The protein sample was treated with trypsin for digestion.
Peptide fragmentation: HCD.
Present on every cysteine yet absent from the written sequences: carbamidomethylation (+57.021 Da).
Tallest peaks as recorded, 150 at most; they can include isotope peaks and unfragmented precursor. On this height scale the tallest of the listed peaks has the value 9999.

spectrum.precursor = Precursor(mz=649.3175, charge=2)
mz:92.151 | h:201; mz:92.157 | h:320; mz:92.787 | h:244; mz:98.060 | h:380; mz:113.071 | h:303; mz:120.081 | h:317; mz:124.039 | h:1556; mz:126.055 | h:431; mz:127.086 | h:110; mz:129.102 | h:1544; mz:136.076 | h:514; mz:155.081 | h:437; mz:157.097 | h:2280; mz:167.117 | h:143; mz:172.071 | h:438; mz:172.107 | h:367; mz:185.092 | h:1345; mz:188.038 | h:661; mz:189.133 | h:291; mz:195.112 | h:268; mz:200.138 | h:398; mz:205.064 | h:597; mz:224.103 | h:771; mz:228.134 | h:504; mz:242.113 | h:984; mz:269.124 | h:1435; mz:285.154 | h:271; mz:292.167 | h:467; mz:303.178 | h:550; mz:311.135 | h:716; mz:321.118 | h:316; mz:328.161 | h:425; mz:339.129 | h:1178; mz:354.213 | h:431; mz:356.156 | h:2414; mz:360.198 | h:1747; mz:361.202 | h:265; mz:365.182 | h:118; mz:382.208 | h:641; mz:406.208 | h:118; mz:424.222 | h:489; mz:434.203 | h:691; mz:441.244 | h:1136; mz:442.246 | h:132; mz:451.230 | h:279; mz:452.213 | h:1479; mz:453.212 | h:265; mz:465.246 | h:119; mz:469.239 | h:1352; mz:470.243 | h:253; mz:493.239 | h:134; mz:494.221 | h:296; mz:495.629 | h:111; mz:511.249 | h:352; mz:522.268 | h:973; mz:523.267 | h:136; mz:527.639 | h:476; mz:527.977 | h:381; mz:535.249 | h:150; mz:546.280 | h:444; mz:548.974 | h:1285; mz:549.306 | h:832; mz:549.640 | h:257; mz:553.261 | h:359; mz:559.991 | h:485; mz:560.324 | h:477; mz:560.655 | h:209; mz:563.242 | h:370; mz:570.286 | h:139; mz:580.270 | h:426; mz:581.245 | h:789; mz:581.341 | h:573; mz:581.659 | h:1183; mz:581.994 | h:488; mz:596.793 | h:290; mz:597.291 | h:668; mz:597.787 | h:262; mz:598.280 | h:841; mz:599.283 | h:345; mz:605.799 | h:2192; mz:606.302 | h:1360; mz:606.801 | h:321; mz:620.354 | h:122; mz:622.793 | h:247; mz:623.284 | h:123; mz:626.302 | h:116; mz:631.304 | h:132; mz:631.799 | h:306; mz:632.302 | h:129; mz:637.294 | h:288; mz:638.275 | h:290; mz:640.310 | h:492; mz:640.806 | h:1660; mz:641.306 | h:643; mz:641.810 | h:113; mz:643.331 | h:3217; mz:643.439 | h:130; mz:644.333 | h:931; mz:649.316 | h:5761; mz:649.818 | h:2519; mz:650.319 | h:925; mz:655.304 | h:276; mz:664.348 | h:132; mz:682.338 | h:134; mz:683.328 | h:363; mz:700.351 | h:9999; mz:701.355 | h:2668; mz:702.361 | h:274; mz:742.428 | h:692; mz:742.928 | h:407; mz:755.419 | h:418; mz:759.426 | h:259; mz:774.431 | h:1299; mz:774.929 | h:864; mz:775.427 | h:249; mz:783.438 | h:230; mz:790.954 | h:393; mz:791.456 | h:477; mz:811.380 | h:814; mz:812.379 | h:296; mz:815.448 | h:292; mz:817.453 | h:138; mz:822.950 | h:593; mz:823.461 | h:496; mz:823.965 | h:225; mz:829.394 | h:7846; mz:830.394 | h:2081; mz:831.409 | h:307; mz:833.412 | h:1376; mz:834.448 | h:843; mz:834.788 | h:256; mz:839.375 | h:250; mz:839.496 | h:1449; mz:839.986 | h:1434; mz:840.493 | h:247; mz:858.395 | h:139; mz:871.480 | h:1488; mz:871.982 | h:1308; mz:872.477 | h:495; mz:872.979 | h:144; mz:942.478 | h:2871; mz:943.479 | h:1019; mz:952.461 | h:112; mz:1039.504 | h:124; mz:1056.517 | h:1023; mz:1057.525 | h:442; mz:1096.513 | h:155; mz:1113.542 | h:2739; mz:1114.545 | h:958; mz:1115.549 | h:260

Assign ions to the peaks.
* 189.133 = y1 +R[Methyl]
* 303.178 = y3 +GG
* 360.198 = y4 +G
* 546.280 = y5 +W
* 643.331 = y6 +P
* 700.351 = y7 +G
* 829.394 = y8 +E
* 942.478 = y9 +L
* 1056.517 = y10 +N
* 1113.542 = y11 +G
* 605.799 = y12++ +P
* 185.092 = b2 +SP
* 242.113 = b3 +G
* 356.156 = b4 +N
* 469.239 = b5 +L
* 598.280 = b6 +E
* 655.304 = b7 +G
* 172.107 = y1-NH3
* 626.302 = y6-NH3
* 683.328 = y7-NH3
* 811.380 = y8-H2O
* 1096.513 = y11-NH3
* 596.793 = y12-H2O++
* 597.291 = y12-NH3++
* 224.103 = b3-H2O
* 339.129 = b4-NH3
* 451.230 = b5-H2O
* 452.213 = b5-NH3
* 580.270 = b6-H2O
* 637.294 = b7-H2O
* 638.275 = b7-NH3
* 157.097 = a2
* 328.161 = a4
* 441.244 = a5
* 570.286 = a6
* 640.310 = prec-H2O++
* 640.806 = prec-NH3++
* 649.316 = prec++
* 127.086 = int(PG-CO)
* 155.081 = int(PG)
* 172.071 = int(GN)
* 200.138 = int(NL-CO)
* 228.134 = int(NL)
* 269.124 = int(PGN)
* 285.154 = int(GNL)
* 382.208 = int(PGNL)
* 511.249 = int(PGNLE)
* 361.202 = y4 13C
* 442.246 = a5 13C
* 453.212 = b5-NH3 13C
* 470.243 = b5 13C
* 597.787 = y12-NH3++ 13C
* 599.283 = b6 13C
* 606.302 = y12++ 13C
* 606.801 = y12++ 13C2
* 641.306 = prec-NH3++ 13C
* 641.810 = prec-NH3++ 13C2
* 644.333 = y6 13C
* 649.818 = prec++ 13C
* 650.319 = prec++ 13C2
* 701.355 = y7 13C
* 702.361 = y7 13C2
* 812.379 = y8-H2O 13C
* 830.394 = y8 13C
* 943.479 = y9 13C
* 1057.525 = y10 13C
* 1114.545 = y11 13C
* 1115.549 = y11 13C2

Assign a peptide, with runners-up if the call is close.
SPGNLEGPWGGGR[Methyl], almost certain, 99%